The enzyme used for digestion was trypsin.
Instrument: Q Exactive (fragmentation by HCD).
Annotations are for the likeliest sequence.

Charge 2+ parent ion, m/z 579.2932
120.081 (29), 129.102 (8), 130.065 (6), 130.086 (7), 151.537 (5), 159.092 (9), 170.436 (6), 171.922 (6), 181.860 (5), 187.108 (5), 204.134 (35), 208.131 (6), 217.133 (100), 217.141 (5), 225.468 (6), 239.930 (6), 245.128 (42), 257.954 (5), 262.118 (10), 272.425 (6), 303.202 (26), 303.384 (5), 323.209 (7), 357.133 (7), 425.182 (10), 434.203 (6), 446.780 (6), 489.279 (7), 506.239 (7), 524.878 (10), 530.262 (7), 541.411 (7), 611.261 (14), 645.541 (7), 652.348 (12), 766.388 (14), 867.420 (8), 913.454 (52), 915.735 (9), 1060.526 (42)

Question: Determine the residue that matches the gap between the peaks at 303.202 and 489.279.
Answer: The distance between the peaks is 186.077, which fits the residue mass of tryptophan (W), 186.079.

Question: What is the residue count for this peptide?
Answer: Number of residues: 9.

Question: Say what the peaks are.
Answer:
120.081: imm. F
129.102: y1-H2O
130.086: y1-NH3
159.092: imm. W
187.108: y2-NH3
204.134: y2
217.133: a2
245.128: b2
262.118: int(FN)
303.202: y3
425.182: int(FNY)
489.279: y4
506.239: b4
611.261: int(FNYW)
652.348: y5
766.388: y6
913.454: y7
1060.526: y8

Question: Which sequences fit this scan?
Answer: PFFNYWVGK (99%)

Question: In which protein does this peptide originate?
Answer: Reaction center protein M chain (THSYN_31130, A0A2K8UIS0), residues 34 to 42.

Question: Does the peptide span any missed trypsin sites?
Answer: None.

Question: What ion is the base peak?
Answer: m/z 217.133 corresponds to a2, i.e. the first 2 residues (PF), charge 1+, minus CO.

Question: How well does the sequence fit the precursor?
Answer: Expected m/z 579.2926; deviation +1.1 ppm.